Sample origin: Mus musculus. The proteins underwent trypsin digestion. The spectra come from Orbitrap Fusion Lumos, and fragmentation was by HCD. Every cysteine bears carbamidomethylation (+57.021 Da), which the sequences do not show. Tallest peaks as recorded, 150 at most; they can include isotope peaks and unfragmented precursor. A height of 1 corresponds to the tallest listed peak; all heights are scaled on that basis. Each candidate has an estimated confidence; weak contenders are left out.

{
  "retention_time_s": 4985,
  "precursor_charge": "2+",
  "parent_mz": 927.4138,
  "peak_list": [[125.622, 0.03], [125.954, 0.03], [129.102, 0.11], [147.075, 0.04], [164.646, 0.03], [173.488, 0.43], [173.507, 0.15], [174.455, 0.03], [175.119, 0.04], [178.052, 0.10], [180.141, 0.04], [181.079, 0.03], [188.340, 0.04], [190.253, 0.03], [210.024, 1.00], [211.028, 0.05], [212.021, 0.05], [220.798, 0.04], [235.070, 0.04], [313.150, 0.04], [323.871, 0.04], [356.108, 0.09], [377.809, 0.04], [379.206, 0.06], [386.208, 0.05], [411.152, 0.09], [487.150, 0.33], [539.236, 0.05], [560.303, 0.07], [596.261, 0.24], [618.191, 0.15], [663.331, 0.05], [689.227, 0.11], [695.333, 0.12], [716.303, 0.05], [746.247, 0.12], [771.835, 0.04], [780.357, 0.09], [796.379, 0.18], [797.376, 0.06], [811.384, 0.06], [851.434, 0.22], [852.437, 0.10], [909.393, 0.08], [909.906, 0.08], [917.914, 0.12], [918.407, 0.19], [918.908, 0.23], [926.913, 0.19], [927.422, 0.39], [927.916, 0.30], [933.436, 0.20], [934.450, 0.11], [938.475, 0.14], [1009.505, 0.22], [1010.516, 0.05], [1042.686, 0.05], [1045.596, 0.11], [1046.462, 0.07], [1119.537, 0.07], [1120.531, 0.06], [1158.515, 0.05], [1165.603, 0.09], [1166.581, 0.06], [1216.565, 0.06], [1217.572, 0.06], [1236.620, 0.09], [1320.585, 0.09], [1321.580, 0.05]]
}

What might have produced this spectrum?
[Gln->pyro-Glu]-QDEMMAGVASPGHGVQEK
Estimated probability: 99%

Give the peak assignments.
560.303 [y(5)+]; 851.434 [y(8)+]; 938.475 [y(9)+]; 1009.505 [y(10)+]; 1165.603 [y(12)+]; 1236.620 [y(13)+]; 356.108 [b(3)+]; 487.150 [b(4)+]; 618.191 [b(5)+]; 689.227 [b(6)+]; 746.247 [b(7)+]; 129.102 [y(1)-H2O+]; 386.208 [y(3)-H2O+]; 918.407 [precursor-H2O++]; 313.150 [int ASPG]; 852.437 [y(8)+ 13C]; 918.908 [precursor-H2O++ 13C]; 1010.516 [y(10)+ 13C]

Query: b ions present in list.
b3, b4, b5, b6 and b7.